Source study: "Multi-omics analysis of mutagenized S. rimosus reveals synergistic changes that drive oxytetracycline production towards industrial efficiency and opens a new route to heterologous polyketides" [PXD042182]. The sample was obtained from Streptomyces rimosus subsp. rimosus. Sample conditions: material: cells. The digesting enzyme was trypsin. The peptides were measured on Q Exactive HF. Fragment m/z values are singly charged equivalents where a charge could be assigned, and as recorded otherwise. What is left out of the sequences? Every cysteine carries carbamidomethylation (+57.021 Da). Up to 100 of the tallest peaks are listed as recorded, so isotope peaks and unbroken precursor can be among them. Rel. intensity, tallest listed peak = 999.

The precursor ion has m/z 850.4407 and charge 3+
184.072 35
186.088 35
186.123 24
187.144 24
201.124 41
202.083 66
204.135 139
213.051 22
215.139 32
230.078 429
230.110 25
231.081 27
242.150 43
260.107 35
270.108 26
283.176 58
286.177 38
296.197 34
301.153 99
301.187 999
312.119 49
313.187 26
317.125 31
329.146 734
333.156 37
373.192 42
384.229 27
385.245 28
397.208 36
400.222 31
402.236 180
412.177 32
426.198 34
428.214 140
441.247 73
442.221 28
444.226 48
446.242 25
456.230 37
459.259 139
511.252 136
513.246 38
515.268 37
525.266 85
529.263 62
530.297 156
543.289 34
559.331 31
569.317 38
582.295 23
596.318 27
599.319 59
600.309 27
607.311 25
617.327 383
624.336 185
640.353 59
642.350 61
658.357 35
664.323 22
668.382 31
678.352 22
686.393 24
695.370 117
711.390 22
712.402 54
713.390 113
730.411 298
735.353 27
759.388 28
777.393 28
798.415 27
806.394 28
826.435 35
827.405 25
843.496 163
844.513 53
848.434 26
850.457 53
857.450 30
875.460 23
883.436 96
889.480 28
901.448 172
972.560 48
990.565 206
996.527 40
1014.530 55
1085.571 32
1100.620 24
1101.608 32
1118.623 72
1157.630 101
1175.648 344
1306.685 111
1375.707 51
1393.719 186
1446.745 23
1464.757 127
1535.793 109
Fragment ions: [(204.14, "y2"), (301.19, "y3"), (402.24, "y4"), (459.26, "y5"), (530.30, "y6"), (617.33, "y7"), (730.41, "y8"), (843.50, "y9"), (990.57, "y10"), (1118.62, "y11"), (1175.65, "y12"), (1306.69, "y13"), (1393.72, "y14"), (1464.76, "y15"), (1535.79, "y16"), (230.08, "b2"), (329.15, "b3"), (428.21, "b4"), (529.26, "b5"), (642.35, "b6"), (713.39, "b7"), (901.45, "b9"), (1014.53, "b10"), (1085.57, "b11"), (186.12, "y2-H2O"), (283.18, "y3-H2O"), (384.23, "y4-H2O"), (441.25, "y5-H2O"), (599.32, "y7-H2O"), (712.40, "y8-H2O"), (972.56, "y10-H2O"), (1100.62, "y11-H2O"), (1157.63, "y12-H2O"), (1375.71, "y14-H2O"), (1446.75, "y15-H2O"), (759.39, "y16-H2O++"), (213.05, "b2-NH3"), (312.12, "b3-NH3"), (511.25, "b5-H2O"), (624.34, "b6-H2O"), (695.37, "b7-H2O"), (827.41, "b8-NH3"), (883.44, "b9-H2O"), (996.53, "b10-H2O"), (202.08, "a2"), (301.15, "a3"), (400.22, "a4"), (186.09, "internal-GQ"), (187.14, "internal-TI-CO"), (201.12, "internal-VT"), (215.14, "internal-TI"), (242.15, "internal-GLA"), (260.11, "internal-AMG"), (286.18, "internal-TIA"), (313.19, "internal-GLAA"), (333.16, "internal-GQF"), (373.19, "internal-IAMG"), (385.25, "internal-VTIA"), (446.24, "internal-GQFL"), (231.08, "b2 iso1")]
Best match: NDVVTIAMGLAASMGQFLLSAGTPGK (confidence 0.99)
Chemical formula: C111H185N29O35S2
Monoisotopic mass: 2548.3029 Da
Error: -1.0 ppm
Explained intensity: 85%
Bond coverage: 22 of 25
From protein: ATP-dependent Clp protease proteolytic subunit (clpP1, A0ABY3Z778)
Protein positions: 86-111
Neutral mass: 2548.300 Da